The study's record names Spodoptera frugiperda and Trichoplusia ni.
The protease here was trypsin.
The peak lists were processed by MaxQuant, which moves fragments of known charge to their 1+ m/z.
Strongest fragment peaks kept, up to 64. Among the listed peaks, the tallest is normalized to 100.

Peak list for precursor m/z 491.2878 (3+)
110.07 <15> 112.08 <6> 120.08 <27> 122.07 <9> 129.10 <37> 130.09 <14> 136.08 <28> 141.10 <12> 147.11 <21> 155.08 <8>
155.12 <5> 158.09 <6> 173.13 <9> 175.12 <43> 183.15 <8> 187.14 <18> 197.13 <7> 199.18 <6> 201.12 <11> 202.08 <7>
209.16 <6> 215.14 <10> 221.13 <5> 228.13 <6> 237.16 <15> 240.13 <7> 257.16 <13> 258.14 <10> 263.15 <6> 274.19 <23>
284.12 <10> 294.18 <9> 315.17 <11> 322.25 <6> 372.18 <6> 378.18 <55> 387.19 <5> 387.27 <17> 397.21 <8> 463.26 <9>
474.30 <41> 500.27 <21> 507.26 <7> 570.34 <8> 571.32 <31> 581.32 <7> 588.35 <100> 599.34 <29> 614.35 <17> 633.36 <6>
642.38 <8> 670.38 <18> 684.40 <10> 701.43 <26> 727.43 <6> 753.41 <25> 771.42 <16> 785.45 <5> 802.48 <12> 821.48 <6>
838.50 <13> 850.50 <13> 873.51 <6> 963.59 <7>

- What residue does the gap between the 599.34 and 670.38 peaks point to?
  A gap of 71.04 fits alanine (A), residue mass 71.04.

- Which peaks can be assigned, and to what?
  m/z 175.12: y1 +R
m/z 274.19: y2 +V
m/z 387.27: y3 +I
m/z 474.30: y4 +S
m/z 588.35: y5 +N
m/z 701.43: y6 +L
m/z 802.48: y7 +T
m/z 873.51: y8 +A
m/z 258.14: b2 +KE
m/z 387.19: b3 +E
m/z 500.27: b4 +L
m/z 599.34: b5 +V
m/z 670.38: b6 +A
m/z 771.42: b7 +T
m/z 158.09: y1-NH3
m/z 257.16: y2-NH3
m/z 570.34: y5-H2O
m/z 571.32: y5-NH3
m/z 684.40: y6-NH3
m/z 785.45: y7-NH3
m/z 240.13: b2-H2O
m/z 753.41: b7-H2O
m/z 642.38: a6
m/z 173.13: int(SI-CO)
m/z 187.14: int(TL-CO)
m/z 197.13: int(TL-H2O)
m/z 201.12: int(SI)
m/z 202.08: int(NS)
m/z 215.14: int(TL)
m/z 228.13: int(LN)
m/z 315.17: int(LNS)
m/z 372.18: int(EEL)

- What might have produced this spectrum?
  {"KEELVATLNSIVR": "99%"}

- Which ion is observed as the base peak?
  At m/z 588.35 the ion is y5, which denotes the last 5 residues (NSIVR), charge 1+.

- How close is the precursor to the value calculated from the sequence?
  The m/z calculates to 491.2875, so the error is +0.7 ppm.

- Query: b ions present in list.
  b2, b3, b4, b5, b6 and b7.

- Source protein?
  Torsin-like protein (LOC118262571, A0A9R0CUR1, Spodoptera frugiperda), residues 159 to 171; number of other genes with the same peptide: 1.